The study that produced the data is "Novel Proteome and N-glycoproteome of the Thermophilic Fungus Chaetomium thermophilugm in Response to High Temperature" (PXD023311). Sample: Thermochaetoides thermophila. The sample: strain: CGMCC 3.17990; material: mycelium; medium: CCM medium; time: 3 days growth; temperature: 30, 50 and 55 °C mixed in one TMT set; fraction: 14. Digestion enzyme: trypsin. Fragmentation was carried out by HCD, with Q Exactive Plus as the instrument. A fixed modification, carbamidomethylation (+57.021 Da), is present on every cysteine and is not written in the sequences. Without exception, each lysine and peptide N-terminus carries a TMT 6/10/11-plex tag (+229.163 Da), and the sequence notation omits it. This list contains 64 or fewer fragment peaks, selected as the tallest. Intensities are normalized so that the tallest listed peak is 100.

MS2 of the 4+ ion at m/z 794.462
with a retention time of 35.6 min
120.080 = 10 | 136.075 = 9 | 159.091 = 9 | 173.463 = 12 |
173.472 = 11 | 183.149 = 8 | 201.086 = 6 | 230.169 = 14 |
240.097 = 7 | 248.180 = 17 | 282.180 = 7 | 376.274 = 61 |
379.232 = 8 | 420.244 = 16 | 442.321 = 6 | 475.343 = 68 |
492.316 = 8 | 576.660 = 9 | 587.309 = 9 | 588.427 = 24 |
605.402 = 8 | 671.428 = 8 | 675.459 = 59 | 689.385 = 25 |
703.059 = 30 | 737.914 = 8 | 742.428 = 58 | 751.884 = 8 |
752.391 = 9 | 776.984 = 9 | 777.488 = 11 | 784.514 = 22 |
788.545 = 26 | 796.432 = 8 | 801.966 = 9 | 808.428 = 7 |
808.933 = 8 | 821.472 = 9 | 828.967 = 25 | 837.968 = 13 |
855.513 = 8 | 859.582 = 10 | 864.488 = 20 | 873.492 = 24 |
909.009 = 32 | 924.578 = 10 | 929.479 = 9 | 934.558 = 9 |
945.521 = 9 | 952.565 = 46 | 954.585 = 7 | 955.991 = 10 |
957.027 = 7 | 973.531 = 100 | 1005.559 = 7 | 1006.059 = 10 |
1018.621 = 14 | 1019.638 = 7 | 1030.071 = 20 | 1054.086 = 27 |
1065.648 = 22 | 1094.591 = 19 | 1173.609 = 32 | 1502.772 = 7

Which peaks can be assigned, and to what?
b(16)^2 = 973.531, y(2) = 475.343, y(1) = 376.274, y(4) = 675.459, y(12)-17^2 = 742.428, b(15)^2 = 909.009, y(5) = 788.545, b(10)^2 = 689.385, b(13)-18^2 = 828.967, b(14)^2 = 873.492, y(3) = 588.427, b(5) = 784.514, b(17)^2 = 1030.071, b(14)-18^2 = 864.488, b(18)^2 = 1094.591, whole tag = 230.169, b(7) = 1018.621, b(13)^2 = 837.968, immonium F = 120.080, y(6) = 859.582, b(11)^2 = 737.914, b(4) = 671.428, int. AE = 201.086

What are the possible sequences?
#1 TINIIPHPFDPLSAAEIEQAISIVK (very high, 99%)